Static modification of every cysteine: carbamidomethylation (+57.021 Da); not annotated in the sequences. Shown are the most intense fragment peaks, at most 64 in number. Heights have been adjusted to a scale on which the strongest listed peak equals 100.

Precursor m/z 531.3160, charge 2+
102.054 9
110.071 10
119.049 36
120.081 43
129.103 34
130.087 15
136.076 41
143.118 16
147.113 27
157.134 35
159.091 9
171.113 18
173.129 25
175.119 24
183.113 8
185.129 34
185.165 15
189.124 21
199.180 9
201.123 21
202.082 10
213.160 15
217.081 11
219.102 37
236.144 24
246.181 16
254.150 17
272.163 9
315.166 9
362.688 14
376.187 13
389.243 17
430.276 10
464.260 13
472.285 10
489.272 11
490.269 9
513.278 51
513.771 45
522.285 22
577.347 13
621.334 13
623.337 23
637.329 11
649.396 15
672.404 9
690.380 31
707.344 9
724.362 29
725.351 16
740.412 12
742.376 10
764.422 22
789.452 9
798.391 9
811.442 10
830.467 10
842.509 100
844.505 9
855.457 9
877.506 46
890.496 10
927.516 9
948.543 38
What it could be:
* IALDFILEK (very high)
Molecular formula: C51H84N10O14
Monoisotopic mass: 1060.6168 Da
Matched intensity: 28%
Bond coverage: 6 of 8
From protein: Transcriptional regulator, LysR family (VC_A1020, Q9KKT0)
Protein's organism: Vibrio cholerae
Order not fixed by the main ion series: F5-I6, L7-E8
Marked peaks: {"y1": 147.113, "y3": 389.243, "y5": 649.396, "y6": 764.422, "y7": 877.506, "y8": 948.543, "b2": 185.129, "y1-H2O": 129.103, "y1-NH3": 130.087, "a2": 157.134, "int. LDF": 376.187, "int. LDFI": 489.272, "immonium E": 102.054, "immonium F": 120.081}

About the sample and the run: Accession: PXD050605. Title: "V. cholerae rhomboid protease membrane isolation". Organism(s): Vibrio cholerae O1 biovar El Tor str. N16961. The proteins underwent trypsin digestion. Instrument | Orbitrap Fusion Lumos.